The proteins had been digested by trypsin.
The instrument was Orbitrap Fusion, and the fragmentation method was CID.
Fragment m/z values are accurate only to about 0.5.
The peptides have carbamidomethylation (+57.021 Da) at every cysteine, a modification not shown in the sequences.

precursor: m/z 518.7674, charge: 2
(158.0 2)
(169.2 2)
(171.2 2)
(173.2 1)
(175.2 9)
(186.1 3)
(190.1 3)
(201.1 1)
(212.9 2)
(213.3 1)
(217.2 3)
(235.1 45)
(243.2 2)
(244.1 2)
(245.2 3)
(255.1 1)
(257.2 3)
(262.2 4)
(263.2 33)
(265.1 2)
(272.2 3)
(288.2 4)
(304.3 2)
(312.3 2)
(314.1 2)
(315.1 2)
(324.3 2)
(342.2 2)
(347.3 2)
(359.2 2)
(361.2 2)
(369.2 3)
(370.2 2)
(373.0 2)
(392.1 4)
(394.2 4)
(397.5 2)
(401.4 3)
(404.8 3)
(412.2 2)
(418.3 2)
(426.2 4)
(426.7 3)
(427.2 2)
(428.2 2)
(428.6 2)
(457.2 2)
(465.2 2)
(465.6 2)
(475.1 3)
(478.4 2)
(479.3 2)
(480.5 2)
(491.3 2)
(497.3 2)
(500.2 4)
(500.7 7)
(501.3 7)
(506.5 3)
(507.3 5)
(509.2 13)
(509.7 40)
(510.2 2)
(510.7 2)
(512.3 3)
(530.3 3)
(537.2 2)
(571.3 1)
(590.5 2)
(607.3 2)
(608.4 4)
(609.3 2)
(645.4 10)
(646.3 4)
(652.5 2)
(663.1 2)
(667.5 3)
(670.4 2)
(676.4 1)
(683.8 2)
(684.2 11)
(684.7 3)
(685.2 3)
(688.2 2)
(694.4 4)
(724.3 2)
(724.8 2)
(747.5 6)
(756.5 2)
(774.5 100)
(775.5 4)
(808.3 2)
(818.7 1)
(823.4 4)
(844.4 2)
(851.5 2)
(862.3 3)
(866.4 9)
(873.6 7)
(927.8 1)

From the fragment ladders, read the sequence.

Since the precursor at m/z 518.7674 has charge 2+, its neutral mass is 1035.520 Da.

y ladder as read from the C-terminus, with water plus a proton (19.018) as the base:
y1 175.2: +156.2 = R
y2 288.2: +113.0 = L/I
y3 401.4: +113.2 = L/I
y4 530.3: +128.9 = E
y5 645.4: +115.1 = D
y6 774.5: +129.1 = E
y7 873.6: +99.1 = V
From the last y ion up to MH+: 162.9 = Y

Reading the b ions from the N-terminus, with a proton (1.007) as the start:
b2 263.2: +262.2 = tentatively D + F, or D + M(+15.99), or M + M, or V + Y, order unknown
b4 507.3: +244.1 = tentatively D + E, or F + P, or L/I + M, or M(+15.99) + P, order unknown

It matches YVEDELLR, which is 1035.524 Da by calculation. The mass differences alone cannot distinguish L from I.

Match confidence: very high
Explained peaks:
175.2 y1
235.1 a2
245.2 b2-H2O
263.2 b2
288.2 y2
401.4 y3
479.3 a4
507.3 b4
509.7 prec-H2O(2+)
530.3 y4
645.4 y5
646.3 y5+i
774.5 y6
775.5 y6+i
844.4 b7-H2O
873.6 y7